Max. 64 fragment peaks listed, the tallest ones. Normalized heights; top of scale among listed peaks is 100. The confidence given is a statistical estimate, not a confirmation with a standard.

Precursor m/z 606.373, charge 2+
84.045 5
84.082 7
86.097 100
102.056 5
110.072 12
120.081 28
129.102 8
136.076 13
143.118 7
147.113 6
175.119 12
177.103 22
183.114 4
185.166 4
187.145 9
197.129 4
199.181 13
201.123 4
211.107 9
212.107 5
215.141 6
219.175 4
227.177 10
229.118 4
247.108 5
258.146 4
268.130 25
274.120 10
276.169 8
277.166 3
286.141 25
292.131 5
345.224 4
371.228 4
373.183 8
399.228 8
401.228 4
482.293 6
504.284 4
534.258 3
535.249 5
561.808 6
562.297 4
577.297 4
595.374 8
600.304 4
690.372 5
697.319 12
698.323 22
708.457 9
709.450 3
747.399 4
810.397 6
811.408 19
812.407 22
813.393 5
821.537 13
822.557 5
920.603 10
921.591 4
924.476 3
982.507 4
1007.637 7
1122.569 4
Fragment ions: L/I immonium (86.097), H immonium (110.072), F immonium (120.081), y1 (175.119), a1 (177.103), LL-CO internal (199.181), LL internal (227.177), b2-H2O (274.120), b2 (292.131), y3 (345.224), b3-H2O (373.183), y4 (482.293), b4 (504.284), y5 (595.374), y6 (708.457), y7 (821.537), y8 (920.603), y9 (1007.637)
Leading candidate: [Carbamidomethyl]-FSVLLLHGIR
Certainty: 85%
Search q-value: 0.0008; Protein: Putative protein-lysine deacylase ABHD14B (ABHD14B, Q96IU4); Protein's organism: Homo sapiens; Residues whose order the peaks leave open: G8-I9

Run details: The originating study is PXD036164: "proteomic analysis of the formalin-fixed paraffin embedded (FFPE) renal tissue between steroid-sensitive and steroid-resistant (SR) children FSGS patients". This one is from Homo sapiens. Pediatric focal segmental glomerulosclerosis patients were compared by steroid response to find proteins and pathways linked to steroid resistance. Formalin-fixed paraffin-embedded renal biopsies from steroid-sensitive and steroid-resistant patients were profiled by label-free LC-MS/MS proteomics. Proteolytic enzyme: trypsin. MS/MS on Q Exactive HF, fragmentation by HCD.